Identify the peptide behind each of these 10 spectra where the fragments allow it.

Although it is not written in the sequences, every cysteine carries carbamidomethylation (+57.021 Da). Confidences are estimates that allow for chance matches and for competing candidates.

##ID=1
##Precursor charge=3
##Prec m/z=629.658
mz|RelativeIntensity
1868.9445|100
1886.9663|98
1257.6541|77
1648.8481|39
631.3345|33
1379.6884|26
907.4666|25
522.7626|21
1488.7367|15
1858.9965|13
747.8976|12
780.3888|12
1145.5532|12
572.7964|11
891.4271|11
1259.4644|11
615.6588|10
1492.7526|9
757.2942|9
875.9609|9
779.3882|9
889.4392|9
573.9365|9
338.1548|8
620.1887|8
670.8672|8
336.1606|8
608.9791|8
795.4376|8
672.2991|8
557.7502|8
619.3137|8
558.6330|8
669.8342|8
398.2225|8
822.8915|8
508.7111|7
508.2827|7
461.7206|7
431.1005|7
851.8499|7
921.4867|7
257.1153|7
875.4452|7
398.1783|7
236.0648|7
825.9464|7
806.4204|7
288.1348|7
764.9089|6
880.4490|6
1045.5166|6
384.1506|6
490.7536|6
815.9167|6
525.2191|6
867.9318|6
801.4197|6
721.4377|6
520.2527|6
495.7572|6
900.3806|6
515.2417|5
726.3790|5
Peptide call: HTGVIPTHHQFITNER (90%)
Cleavages seen: 7 of 15
From protein: Sorbin and SH3 domain-containing protein 1 (Sorbs1, Q62417)
Protein's organism: Mus musculus
Labelled peaks:
b9 2+: 490.7536
b5: 508.2827
y8 2+: 522.7626
b11-H2O 2+: 619.3137
b13-H2O 2+: 726.3790
y6: 779.3882
y14-H2O 2+: 815.9167
y15 2+: 875.4452
y7-H2O: 889.4392
y7: 907.4666
y11: 1379.6884
y12: 1492.7526
y14: 1648.8481

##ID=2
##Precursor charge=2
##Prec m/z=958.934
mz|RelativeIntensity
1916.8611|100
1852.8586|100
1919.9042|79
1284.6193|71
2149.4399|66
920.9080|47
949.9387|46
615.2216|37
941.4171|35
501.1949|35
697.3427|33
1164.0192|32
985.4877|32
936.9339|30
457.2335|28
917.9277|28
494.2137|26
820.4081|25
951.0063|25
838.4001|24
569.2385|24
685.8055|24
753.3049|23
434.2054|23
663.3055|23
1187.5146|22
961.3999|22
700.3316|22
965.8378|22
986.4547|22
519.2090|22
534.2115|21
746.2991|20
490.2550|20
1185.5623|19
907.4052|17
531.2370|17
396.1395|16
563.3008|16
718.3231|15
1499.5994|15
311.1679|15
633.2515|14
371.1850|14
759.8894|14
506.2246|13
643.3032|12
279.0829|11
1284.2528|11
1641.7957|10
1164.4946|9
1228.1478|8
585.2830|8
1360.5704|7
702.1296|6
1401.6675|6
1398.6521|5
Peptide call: EM[+15.9949]ELNPDSPYWHQVR (60%)
Labelled peaks:
b4-H2O: 501.1949
b4: 519.2090
y9-H2O 2+: 585.2830
b5: 633.2515
precursor-H2O 2+: 949.9387
y7: 985.4877
y10: 1284.6193
b11-H2O: 1360.5704
y11: 1398.6521
precursor: 1916.8611

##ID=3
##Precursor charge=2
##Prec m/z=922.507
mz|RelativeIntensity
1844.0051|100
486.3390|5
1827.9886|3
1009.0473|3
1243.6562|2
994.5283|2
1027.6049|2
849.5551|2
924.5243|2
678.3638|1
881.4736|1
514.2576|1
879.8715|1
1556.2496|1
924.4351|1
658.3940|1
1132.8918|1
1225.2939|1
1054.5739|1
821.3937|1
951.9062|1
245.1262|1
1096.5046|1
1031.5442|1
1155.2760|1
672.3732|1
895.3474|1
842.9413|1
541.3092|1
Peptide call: RSCQTALAEILDVLVR (60%)
Labelled peaks:
y4: 486.3390
y9: 1027.6049
b11: 1243.6562
precursor: 1844.0051

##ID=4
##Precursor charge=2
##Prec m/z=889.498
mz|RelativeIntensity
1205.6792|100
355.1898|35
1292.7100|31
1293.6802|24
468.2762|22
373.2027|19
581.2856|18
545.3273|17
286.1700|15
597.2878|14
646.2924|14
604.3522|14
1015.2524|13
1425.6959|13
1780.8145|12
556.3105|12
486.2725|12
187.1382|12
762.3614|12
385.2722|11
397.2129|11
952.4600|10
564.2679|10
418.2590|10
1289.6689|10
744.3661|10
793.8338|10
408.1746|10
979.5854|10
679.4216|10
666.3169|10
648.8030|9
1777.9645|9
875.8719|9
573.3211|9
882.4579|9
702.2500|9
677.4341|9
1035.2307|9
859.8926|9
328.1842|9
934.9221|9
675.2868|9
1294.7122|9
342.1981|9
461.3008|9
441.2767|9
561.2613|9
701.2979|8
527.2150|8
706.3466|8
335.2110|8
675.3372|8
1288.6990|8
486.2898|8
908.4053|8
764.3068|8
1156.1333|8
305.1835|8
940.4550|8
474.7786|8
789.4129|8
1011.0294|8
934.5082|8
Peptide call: TLASLSPETSLFIIASK (90%)
Cleavages seen: 6 of 16
Labelled peaks:
y3: 305.1835
b4: 373.2027
y4: 418.2590
b5-H2O: 468.2762
b5: 486.2898
a6: 545.3273
b6: 573.3211
internal PETSLF: 675.3372
b9-H2O: 882.4579
y9: 979.5854
y11: 1205.6792
y12: 1292.7100

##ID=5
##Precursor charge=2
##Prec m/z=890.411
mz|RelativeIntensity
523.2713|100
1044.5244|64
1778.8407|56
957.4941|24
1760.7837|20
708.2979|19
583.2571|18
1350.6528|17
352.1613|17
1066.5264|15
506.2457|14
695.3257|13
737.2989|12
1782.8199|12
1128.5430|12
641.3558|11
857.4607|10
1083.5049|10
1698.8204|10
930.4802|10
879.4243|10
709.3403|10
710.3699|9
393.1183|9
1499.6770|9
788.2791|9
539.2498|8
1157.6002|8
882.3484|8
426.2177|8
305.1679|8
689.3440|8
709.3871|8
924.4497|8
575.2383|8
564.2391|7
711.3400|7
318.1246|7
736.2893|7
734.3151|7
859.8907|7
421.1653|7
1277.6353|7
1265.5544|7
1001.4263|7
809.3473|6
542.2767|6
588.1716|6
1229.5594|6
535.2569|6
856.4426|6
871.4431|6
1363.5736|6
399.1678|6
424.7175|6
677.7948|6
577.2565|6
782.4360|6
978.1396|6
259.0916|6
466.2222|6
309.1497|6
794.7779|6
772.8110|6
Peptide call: DFMDNISTFSVPGGHR (90%)
Cleavages seen: 7 of 15
From protein: Guanylate-binding protein 9 (Gbp9, Q8BTS3)
Protein's organism: Mus musculus
Labelled peaks:
y4: 426.2177
y5-NH3: 506.2457
y5: 523.2713
a6: 708.2979
y7: 709.3871
b6: 736.2893
y8: 856.4426
y9: 957.4941
y10: 1044.5244
y11: 1157.6002
y14-H2O: 1499.6770

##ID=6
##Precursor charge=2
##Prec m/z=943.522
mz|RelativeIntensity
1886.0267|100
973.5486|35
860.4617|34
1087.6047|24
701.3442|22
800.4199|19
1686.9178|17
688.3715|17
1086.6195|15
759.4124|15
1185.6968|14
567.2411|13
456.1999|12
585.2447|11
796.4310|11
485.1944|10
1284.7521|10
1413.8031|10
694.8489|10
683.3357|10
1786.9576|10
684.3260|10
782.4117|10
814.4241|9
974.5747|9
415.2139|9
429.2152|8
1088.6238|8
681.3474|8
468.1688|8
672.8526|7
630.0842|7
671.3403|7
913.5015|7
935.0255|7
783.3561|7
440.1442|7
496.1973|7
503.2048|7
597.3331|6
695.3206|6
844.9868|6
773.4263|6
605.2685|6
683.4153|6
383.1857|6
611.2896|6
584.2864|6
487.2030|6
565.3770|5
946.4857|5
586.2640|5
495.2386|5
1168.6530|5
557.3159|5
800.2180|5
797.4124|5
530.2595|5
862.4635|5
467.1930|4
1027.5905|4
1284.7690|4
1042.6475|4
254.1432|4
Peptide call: VTANSEVVIITAGARQEK (99%)
Cleavages seen: 9 of 17
From protein: L-lactate dehydrogenase (Ldhal6b, Q8BVP2)
Protein's organism: Mus musculus
Labelled peaks:
b5-NH3: 456.1999
b6-NH3: 585.2447
y6-NH3: 671.3403
b7-H2O: 683.3357
b7-NH3: 684.3260
y6: 688.3715
b7: 701.3442
y7: 759.4124
b8-H2O: 782.4117
b8: 800.4199
y8: 860.4617
b9: 913.5015
precursor-NH3 2+: 935.0255
y9: 973.5486
y10: 1086.6195
y11-NH3: 1168.6530
y11: 1185.6968
y12: 1284.7690
y13: 1413.8031
y17: 1786.9576
precursor: 1886.0267

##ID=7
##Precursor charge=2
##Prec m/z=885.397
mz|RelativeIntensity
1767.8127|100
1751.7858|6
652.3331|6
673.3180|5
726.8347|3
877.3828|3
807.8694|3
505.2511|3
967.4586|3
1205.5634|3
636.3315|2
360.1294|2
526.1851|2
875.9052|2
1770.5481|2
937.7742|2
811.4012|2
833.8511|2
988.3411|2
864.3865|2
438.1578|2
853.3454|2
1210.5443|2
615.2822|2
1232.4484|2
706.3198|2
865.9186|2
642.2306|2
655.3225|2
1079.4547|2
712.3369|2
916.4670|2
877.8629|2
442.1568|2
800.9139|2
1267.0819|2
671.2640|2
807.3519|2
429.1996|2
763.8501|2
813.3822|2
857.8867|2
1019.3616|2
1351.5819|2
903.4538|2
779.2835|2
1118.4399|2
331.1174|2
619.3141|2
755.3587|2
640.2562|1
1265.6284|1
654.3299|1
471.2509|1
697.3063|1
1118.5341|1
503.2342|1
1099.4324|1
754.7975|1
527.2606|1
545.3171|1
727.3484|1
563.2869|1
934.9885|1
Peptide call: QDSQTENSDIFQETK (90%)
Cleavages seen: 6 of 14
From protein: Thyroid hormone receptor interactor 11 (Trip11, B2RY51)
Protein's organism: Mus musculus
Labelled peaks:
b3: 331.1174
b4-NH3: 442.1568
y4: 505.2511
y5: 652.3331
b6-H2O: 671.2640
y13 2+: 763.8501
y8: 967.4586
b9-NH3: 988.3411
b10: 1118.4399
y10: 1210.5443

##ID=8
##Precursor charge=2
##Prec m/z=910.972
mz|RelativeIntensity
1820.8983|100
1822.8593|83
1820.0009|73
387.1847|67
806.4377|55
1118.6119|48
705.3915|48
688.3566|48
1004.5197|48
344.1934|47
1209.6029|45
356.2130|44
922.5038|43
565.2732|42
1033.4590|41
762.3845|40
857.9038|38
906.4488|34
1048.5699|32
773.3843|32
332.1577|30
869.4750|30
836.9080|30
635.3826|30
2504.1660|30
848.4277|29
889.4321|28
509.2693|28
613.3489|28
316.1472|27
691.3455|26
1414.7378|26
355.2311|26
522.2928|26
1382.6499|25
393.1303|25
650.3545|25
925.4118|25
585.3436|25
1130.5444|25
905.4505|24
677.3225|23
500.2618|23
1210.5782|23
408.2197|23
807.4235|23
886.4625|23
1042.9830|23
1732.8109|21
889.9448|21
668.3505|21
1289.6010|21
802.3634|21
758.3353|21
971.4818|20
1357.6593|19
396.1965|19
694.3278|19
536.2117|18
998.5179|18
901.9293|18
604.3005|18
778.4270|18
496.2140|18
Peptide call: SDIALLCLETPVTFNK (99%)
Cleavages seen: 10 of 15
From protein: Inactive serine protease 45 (Prss45, Q8K4I7)
Protein's organism: Mus musculus
Labelled peaks:
b3: 316.1472
b4: 387.1847
y3: 408.2197
b5: 500.2618
y4: 509.2693
b6: 613.3489
y6-NH3: 688.3566
y6: 705.3915
b7: 773.3843
y7: 806.4377
b8: 886.4625
y9: 1048.5699

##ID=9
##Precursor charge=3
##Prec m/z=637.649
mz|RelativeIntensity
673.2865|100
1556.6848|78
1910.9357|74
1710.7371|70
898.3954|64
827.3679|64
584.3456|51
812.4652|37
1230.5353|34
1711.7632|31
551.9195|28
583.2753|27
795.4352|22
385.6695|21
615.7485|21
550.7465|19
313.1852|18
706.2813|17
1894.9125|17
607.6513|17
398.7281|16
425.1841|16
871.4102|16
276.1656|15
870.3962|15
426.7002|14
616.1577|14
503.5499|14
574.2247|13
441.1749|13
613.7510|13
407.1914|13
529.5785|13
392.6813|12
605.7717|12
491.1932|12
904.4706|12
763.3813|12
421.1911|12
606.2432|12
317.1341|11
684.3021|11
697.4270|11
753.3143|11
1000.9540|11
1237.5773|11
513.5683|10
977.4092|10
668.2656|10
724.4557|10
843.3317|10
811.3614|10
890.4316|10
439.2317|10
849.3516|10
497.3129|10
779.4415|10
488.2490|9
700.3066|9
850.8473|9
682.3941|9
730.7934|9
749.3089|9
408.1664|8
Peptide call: RLLNSLDCKQDEYTR (90%)
Cleavages seen: 7 of 14
From protein: Armadillo repeat-containing protein 12 (Armc12, Q80X86)
Protein's organism: Mus musculus
Labelled peaks:
y2: 276.1656
y3: 439.2317
b4: 497.3129
b5: 584.3456
b6: 697.4270
b7-NH3: 795.4352
y6: 811.3614
b7: 812.4652
precursor: 1910.9357

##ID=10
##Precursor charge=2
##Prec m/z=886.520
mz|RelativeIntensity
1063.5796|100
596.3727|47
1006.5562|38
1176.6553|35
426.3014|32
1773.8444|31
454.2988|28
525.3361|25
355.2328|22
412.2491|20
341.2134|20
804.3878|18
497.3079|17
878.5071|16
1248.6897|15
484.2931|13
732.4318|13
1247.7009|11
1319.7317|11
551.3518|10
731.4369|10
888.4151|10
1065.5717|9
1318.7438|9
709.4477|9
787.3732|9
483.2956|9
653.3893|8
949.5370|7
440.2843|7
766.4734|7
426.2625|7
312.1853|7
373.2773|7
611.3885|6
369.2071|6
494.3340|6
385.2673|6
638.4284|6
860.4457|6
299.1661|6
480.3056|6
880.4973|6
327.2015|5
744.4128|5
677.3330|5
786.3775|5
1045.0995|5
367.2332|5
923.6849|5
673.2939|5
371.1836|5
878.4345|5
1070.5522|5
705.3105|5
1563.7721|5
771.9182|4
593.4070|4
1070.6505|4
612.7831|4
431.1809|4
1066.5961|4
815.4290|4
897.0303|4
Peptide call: LIQVVGVETSKVSREK (60%)
Labelled peaks:
internal QVV: 327.2015
b3: 355.2328
internal IQVV: 440.2843
b4: 454.2988
b7: 709.4477
y9: 1063.5796
y12: 1318.7438

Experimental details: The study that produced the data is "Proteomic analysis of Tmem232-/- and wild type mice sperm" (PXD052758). Organism(s): Mus musculus. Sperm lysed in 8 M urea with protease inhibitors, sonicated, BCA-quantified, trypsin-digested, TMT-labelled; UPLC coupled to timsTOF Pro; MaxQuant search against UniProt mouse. Digestion of the proteins employed trypsin. Spectrometer: timsTOF Pro. Fragments with a clear isotope pattern were recalculated as singly charged ions.